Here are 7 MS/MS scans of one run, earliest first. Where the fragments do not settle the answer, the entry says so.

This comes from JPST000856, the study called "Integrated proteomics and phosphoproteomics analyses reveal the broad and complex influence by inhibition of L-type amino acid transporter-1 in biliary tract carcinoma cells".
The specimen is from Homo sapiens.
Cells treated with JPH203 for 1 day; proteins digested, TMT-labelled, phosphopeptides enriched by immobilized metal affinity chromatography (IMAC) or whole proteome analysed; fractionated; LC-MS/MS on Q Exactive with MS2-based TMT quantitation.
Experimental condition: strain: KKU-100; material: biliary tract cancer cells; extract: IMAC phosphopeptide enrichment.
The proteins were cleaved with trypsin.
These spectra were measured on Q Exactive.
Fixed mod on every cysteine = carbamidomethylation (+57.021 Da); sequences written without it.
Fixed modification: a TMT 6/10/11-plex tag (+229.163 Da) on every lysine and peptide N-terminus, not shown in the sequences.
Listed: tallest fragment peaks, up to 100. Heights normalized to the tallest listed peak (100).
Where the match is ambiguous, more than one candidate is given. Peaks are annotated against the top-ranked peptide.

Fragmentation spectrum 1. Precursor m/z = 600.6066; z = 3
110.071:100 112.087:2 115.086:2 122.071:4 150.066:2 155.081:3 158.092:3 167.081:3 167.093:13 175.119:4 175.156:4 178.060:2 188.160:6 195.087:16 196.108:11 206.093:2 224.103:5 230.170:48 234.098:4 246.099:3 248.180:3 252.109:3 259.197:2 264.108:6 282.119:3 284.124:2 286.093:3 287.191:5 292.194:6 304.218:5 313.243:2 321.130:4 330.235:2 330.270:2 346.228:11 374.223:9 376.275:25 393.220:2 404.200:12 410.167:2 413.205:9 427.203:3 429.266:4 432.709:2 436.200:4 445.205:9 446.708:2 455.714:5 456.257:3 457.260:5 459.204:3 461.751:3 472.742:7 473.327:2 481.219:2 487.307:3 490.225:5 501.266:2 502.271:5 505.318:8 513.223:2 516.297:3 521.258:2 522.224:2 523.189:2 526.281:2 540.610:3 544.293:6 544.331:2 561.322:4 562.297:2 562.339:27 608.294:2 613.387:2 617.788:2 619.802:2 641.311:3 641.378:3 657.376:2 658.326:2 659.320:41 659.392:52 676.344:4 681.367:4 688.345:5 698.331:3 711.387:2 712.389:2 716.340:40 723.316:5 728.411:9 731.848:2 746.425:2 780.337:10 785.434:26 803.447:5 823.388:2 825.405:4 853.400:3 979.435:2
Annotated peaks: y1 +K at 376.275 | y2 +E at 505.318 | y3 +G at 562.339 | y4 +P at 659.392 | b1 +G at 287.191 | b2 +S at 374.223 | b3 +M(ox) at 521.258 | b4 +S at 608.294 | y2-H2O at 487.307 | y3-H2O at 544.331 | y4-H2O at 641.378 | y5-H3PO4 at 728.411 | y6-H3PO4 at 785.434 | y6-H3PO4^2 at 393.220 | y7-H3PO4^2 at 461.751 | b3-CH4SO at 457.260 | b4-CH4SO at 544.293 | a1 at 259.197 | a2 at 346.228 | GHG internal at 252.109 | PGE internal at 284.124 | imm(H) at 110.071 | whole tag at 230.170
ID: GSM(ox)SNGHGS(ph)PGEK selected as M+1
Assignment confidence: 60%
Alternatives: GSM(ox)S(ph)N(deam)GHGSPGEK (30%)
Species: Homo sapiens

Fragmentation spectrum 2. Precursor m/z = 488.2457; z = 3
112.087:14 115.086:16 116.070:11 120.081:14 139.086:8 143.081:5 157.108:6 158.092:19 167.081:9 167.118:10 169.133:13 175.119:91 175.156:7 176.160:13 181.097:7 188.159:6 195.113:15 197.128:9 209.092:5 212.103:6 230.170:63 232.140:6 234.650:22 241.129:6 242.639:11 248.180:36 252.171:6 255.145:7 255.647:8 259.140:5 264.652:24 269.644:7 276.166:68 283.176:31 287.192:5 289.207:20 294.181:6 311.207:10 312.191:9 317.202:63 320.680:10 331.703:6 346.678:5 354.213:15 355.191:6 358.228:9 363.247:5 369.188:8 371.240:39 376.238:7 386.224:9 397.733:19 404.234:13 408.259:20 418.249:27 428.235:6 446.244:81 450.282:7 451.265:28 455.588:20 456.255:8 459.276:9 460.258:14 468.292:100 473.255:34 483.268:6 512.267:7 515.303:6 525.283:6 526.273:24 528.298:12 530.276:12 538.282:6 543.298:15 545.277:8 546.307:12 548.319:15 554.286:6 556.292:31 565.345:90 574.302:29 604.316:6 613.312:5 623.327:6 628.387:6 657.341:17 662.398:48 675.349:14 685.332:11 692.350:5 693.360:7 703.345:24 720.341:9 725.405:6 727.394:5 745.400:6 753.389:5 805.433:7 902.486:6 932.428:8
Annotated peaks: y1 +R at 175.119 | y3 +PV at 371.240 | y4 +P at 468.292 | y4^2 at 234.650 | y5 +P at 565.345 | y5^2 at 283.176 | y6 +P at 662.398 | y6^2 at 331.703 | b1 +S at 317.202 | b2 +S at 404.234 | y1-H2O at 157.108 | y1-NH3 at 158.092 | y3-NH3 at 354.213 | y4-H2O at 450.282 | y4-NH3 at 451.265 | y5-NH3 at 548.319 | b2-H2O at 386.224 | b3-H3PO4 at 473.255 | b4-H3PO4 at 574.302 | b5-H3PO4 at 703.345 | a1 at 289.207 | a2 at 376.238 | prec-H3PO4^3 at 455.588 | PP-CO internal at 167.118 | PV-CO internal at 169.133 | PP internal at 195.113 | PV internal at 197.128 | PPV internal at 294.181 | imm(R-NH3) at 112.087 | whole tag at 230.170
ID: SSS(ph)TEPPPPVR
Assignment confidence: 75%
Alternatives: SSST(ph)EPPPPVR (25%)
The doubt is over which residue is modified.
Species: Homo sapiens

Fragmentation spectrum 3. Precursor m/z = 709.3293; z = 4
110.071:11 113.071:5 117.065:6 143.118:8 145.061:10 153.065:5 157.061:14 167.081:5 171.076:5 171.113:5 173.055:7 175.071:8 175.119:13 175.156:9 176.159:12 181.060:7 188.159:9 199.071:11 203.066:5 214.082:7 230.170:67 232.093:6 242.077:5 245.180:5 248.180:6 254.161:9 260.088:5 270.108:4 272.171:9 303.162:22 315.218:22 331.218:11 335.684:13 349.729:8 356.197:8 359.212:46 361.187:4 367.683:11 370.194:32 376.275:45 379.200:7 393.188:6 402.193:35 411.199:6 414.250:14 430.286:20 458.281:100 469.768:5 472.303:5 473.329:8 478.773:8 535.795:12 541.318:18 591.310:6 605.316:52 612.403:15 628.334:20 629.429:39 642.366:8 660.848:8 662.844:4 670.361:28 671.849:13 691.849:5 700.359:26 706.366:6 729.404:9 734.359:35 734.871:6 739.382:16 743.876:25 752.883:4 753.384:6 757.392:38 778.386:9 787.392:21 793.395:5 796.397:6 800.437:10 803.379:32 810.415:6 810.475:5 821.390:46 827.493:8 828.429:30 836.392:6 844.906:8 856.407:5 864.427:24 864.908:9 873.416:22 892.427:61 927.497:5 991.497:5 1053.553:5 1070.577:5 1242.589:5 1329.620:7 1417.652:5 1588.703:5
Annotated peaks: y1 +K at 376.275 | y3 +PR at 629.429 | y3^2 at 315.218 | b1 +E at 359.212 | b2 +V at 458.281 | b3 +M(ox) at 605.316 | b4 +E at 734.359 | b5 +S at 821.390 | b6 +A at 892.427 | b7 +V at 991.497 | y3-NH3 at 612.403 | y4-H3PO4^2 at 349.729 | y5-H3PO4 at 827.493 | y5-H3PO4^2 at 414.250 | y6-H3PO4^2 at 478.773 | y7-H3PO4 at 1070.577 | y7-H3PO4^2 at 535.795 | y9-H3PO4^2 at 628.334 | y10-H3PO4^2 at 671.849 | y11-H3PO4^2 at 700.359 | y12-H3PO4^2 at 743.876 | y13-H3PO4^2 at 787.392 | b3-CH4SO at 541.318 | b4-CH4SO at 670.361 | b5-CH4SO at 757.392 | b5-H2O at 803.379 | b6-CH4SO at 828.429 | b7-CH4SO at 927.497 | a1 at 331.218 | a2 at 430.286 | a4 at 706.366 | a5 at 793.395 | a6 at 864.427 | SG-CO internal at 117.065 | AV-CO internal at 143.118 | SG internal at 145.061 | SS-H2O internal at 157.061 | AV internal at 171.113 | SS internal at 175.071 | SSG-H2O internal at 214.082 | SSG internal at 232.093 | PR internal at 254.161 | whole tag at 230.170
ID: EVM(ox)ESAVGNSSGSGQNEES(ph)PRK selected as M+1
Assignment confidence: 98%
Alternatives: nothing close
Explained intensity: 67%
Species: Homo sapiens

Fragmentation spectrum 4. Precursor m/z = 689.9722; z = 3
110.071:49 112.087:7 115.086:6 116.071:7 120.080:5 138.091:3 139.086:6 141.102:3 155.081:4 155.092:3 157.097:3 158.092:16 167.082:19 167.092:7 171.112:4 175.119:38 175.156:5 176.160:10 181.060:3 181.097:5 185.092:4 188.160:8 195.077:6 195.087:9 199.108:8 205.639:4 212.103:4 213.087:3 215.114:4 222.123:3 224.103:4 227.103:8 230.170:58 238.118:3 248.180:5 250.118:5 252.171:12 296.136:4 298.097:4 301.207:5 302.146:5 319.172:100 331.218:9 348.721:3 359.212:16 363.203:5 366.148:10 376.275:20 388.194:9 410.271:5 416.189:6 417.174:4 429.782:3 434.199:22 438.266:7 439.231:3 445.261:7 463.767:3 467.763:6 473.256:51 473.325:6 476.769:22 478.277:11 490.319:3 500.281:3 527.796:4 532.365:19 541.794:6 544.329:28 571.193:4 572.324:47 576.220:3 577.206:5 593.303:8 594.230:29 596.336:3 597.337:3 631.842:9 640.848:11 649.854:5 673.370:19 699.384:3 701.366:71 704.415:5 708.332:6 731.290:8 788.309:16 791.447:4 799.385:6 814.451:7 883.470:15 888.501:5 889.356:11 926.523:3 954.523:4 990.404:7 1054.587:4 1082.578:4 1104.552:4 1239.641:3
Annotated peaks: y1 +R at 175.119 | y3 +SG at 319.172 | y4 +N(deam) at 434.199 | y5 +C at 594.230 | y6 +H at 731.290 | y6^2 at 366.148 | y7 +G at 788.309 | y8 +T at 889.356 | b1 +E at 359.212 | b2 +N at 473.256 | b3 +V at 572.324 | b4 +E at 701.366 | b5 +L at 814.451 | y1-NH3 at 158.092 | y2-NH3 at 215.114 | y3-NH3 at 302.146 | y4-H2O at 416.189 | y4-NH3 at 417.174 | y5-H2O at 576.220 | y5-NH3 at 577.206 | b6-H2O at 883.470 | b10-H3PO4 at 1239.641 | a1 at 331.218 | a2 at 445.261 | a3 at 544.329 | a4 at 673.370 | SP-CO internal at 157.097 | SP-H2O internal at 167.082 | GH-CO internal at 167.092 | SP internal at 185.092 | GH internal at 195.087 | TGH internal at 296.136 | HC internal at 298.097 | imm(H) at 110.071 | imm(R-NH3) at 112.087 | whole tag at 230.170
ID: ENVELSPT(ph)TGHCN(deam)SGR
Assignment confidence: 80%
Alternatives: anything else (20%)

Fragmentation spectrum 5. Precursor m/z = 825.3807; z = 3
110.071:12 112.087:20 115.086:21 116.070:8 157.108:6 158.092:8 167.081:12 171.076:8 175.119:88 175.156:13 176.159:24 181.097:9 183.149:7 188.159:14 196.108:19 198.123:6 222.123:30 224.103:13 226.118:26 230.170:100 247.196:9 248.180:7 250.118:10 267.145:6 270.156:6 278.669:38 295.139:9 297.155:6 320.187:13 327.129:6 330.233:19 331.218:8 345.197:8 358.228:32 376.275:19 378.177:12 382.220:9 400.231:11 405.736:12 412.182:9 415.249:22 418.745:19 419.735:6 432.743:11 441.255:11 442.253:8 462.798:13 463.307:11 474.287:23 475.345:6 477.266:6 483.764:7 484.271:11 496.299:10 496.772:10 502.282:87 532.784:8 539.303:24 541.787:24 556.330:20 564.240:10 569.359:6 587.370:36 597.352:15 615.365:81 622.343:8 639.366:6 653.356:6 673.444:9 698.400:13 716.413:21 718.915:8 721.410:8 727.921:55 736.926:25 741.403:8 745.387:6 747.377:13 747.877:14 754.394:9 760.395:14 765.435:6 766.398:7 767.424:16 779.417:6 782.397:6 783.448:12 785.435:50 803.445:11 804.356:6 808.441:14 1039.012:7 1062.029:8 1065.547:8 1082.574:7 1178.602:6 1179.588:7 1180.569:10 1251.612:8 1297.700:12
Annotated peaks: y1 +R at 175.119 | y2 +R at 331.218 | y4 +PQ at 556.330 | y4^2 at 278.669 | b1 +Q at 358.228 | b2 +G at 415.249 | b3 +S at 502.282 | b4 +I at 615.365 | b5 +T at 716.413 | y1-H2O at 157.108 | y1-NH3 at 158.092 | y3-NH3 at 442.253 | y4-NH3 at 539.303 | y4-NH3^2 at 270.156 | y5-H3PO4 at 639.366 | y5-H3PO4^2 at 320.187 | y8-H3PO4^2 at 477.266 | y9-H3PO4 at 1082.574 | y9-H3PO4^2 at 541.787 | b3-H2O at 484.271 | b4-H2O at 597.352 | b5-H2O at 698.400 | b6-H3PO4 at 785.435 | a1 at 330.233 | a3 at 474.287 | a4 at 587.370 | PQA internal at 297.155 | PQR internal at 382.220 | imm(R-NH3) at 112.087 | whole tag at 230.170
ID: QGSITS(ph)PQANEQSVT(ph)PQRR selected as M+1
Assignment confidence: 45%
Alternatives: QGSITS(ph)PQAN(deam)EQS(ph)VTPQRR (40%); QGSITSPQANEQS(ph)VT(ph)PQRR selected as M+1 (5%)
Species: Homo sapiens

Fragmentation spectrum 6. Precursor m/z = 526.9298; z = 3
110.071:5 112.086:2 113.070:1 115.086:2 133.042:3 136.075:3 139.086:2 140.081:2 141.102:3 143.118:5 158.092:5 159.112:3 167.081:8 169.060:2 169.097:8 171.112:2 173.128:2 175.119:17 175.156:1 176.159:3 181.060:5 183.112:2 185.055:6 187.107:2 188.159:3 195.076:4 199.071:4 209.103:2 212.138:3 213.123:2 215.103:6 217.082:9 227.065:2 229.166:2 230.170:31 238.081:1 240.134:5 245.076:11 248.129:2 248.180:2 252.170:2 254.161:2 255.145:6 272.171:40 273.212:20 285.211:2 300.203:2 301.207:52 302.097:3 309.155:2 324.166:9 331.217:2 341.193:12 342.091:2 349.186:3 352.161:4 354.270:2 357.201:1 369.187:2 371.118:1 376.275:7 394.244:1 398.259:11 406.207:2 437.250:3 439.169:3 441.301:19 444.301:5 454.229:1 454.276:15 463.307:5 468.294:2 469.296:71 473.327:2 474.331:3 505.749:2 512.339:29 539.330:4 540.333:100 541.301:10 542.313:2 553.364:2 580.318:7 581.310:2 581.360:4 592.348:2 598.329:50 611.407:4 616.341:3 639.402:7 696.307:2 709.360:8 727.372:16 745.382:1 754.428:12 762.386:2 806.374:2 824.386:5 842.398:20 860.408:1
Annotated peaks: y1 +R at 175.119 | y2 +P at 272.171 | y3 +S(ph) at 439.169 | y6 +GSI at 696.307 | b1 +A at 301.207 | b2 +P at 398.259 | b3 +A at 469.296 | b4 +A at 540.333 | b5 +V at 639.402 | b6 +D at 754.428 | y1-NH3 at 158.092 | y2-H2O at 254.161 | y2-NH3 at 255.145 | y3-H3PO4 at 341.193 | y4-H3PO4 at 454.276 | y6-H3PO4 at 598.329 | y7-H3PO4 at 727.372 | y8-H3PO4 at 842.398 | a1 at 273.212 | a3 at 441.301 | a4 at 512.339 | a5 at 611.407 | PA-CO internal at 141.102 | AV-CO internal at 143.118 | PA internal at 169.097 | AV internal at 171.112 | VD-CO internal at 187.107 | VD internal at 215.103 | DE-CO internal at 217.082 | DE-H2O internal at 227.065 | PAA internal at 240.134 | DE internal at 245.076 | DEG internal at 302.097 | PAAVD internal at 454.229 | imm(R-NH3) at 112.086 | whole tag at 230.170
ID: APAAVDEGSIS(ph)PR
Assignment confidence: 99%
Alternatives: nothing close
Explained intensity: 76%
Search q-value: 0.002
Species: Homo sapiens

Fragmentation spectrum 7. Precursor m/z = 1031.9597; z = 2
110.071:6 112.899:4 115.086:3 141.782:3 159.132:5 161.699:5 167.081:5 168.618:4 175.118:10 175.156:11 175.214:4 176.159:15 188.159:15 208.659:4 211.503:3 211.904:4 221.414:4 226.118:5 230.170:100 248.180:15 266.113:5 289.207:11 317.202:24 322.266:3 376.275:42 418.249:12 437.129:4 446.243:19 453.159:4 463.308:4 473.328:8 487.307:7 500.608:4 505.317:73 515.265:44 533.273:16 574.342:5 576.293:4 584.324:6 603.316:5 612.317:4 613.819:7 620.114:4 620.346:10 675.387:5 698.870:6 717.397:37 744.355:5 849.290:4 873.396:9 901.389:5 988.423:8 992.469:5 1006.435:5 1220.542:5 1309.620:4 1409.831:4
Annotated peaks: y1 +K at 376.275 | y2 +E at 505.317 | y3 +N(deam) at 620.346 | y4 +P at 717.397 | b1 +S at 317.202 | b2 +E at 446.243 | b3 +S at 533.273 | b7 at 1006.435 | y2-H2O at 487.307 | y3-NH3 at 603.316 | b3-H2O at 515.265 | b4-H2O at 612.317 | b6-H2O at 901.389 | b7-H2O at 988.423 | a1 at 289.207 | a2 at 418.249 | whole tag at 230.170
ID: SESPCESPY(ph)PN(deam)EK
Assignment confidence: 75%
Alternatives: anything else (25%)